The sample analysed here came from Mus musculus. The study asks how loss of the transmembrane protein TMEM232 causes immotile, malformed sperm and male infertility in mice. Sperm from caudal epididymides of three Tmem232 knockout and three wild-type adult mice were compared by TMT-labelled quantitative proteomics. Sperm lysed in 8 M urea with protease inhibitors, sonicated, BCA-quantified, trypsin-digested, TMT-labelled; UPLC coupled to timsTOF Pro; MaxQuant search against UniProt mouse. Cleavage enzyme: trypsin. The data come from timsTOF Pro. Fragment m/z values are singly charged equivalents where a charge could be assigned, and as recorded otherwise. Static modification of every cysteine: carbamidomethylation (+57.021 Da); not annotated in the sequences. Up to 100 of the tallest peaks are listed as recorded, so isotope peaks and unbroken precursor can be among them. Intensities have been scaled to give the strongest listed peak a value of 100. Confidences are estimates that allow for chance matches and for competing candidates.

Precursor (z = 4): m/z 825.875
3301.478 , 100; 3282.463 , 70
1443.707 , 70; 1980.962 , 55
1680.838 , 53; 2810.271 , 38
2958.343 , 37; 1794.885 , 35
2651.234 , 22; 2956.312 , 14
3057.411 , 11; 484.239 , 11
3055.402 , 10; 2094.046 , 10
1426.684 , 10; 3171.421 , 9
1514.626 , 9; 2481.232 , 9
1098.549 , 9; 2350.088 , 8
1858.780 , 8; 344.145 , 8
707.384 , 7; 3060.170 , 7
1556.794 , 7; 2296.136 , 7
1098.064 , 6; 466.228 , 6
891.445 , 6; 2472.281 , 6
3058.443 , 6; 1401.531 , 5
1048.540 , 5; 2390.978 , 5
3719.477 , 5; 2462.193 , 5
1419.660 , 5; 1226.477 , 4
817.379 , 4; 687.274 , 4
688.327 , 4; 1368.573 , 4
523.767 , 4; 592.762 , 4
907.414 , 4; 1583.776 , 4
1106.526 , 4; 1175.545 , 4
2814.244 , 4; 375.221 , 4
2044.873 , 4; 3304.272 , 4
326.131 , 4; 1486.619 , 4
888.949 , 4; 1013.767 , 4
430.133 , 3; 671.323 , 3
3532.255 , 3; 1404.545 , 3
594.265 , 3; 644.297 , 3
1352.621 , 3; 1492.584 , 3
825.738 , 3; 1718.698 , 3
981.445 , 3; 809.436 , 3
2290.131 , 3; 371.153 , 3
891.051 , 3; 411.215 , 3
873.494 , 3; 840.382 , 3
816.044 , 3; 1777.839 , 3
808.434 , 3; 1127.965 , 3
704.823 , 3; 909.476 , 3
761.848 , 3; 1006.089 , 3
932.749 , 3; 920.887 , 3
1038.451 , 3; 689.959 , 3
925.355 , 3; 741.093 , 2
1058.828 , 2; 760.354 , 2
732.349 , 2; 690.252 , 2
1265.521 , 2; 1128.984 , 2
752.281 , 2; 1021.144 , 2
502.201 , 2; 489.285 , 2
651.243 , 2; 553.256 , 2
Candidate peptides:
* EDVFCGMIHCDGVSHIPGGGEHTTFYHLK | probable, 90%
Calculated mass: 3299.4587 Da | Matched intensity: 20% | Bond coverage: 12 of 28 | From protein: A disintegrin and metallopeptidase domain 4 (Adam4, Q8CGQ2) | Neutral mass: 3299.471 Da | Order not fixed by the main ion series: D2-V3, G6-M7, I8-H9, C10-H15, P17-E21, F25-K29
Peak annotations:
ion	m/z
y13	1443.707
y25	2810.271
y13-NH3	1426.684
y28	3171.421
b3	344.145
y5	707.384
y14	1556.794
y22	2462.193
y8++	523.767
y20++	1106.526
b3-H2O	326.131
y6	808.434
b21++	1127.965
y7	909.476
b6-H2O	690.252
b5	651.243